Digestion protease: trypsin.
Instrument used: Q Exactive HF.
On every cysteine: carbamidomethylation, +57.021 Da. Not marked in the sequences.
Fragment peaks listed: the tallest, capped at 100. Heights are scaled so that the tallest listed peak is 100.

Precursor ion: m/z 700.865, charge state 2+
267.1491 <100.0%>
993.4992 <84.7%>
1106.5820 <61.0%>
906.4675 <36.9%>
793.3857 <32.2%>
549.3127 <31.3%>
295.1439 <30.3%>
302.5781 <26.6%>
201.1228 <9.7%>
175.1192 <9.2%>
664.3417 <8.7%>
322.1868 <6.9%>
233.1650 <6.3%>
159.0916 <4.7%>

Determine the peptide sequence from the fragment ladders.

In neutral form, the 2+ precursor at m/z 700.865 has a mass of 1399.715 Da.

The y-ion series, read from the C-terminus, with a start of 19.018 (water plus a proton):
y1 175.1192: +156.1014 = R
y2 322.1868: +147.0676 = F
y4 549.3127: +227.1259 = maybe A + R, or L/I + N, or Q + V; order not shown
y5 664.3417: +115.0290 = D
y6 793.3857: +129.0440 = E
y7 906.4675: +113.0818 = L/I
y8 993.4992: +87.0317 = S
y9 1106.5820: +113.0828 = L/I
From the last y ion to the intact peptide (MH+): 294.14 = possibly F + F

Putting the steps together: <294.14>LSLED<227.1259>FR. This is not a full sequence. Read L as L or I.

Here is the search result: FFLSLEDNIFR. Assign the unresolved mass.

FF weighs 294.137, for the gap of 294.14.
NI weighs 227.127, for the gap of 227.1259.
Total: 1399.714 Da calculated, 1399.715 Da from the precursor.

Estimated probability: 99%
Assigned peaks: 267.15 (a2) | 993.50 (y8) | 1106.58 (y9) | 906.47 (y7) | 793.39 (y6) | 549.31 (y4) | 295.14 (b2) | 201.12 (internal-LS) | 175.12 (y1) | 664.34 (y5) | 322.19 (y2)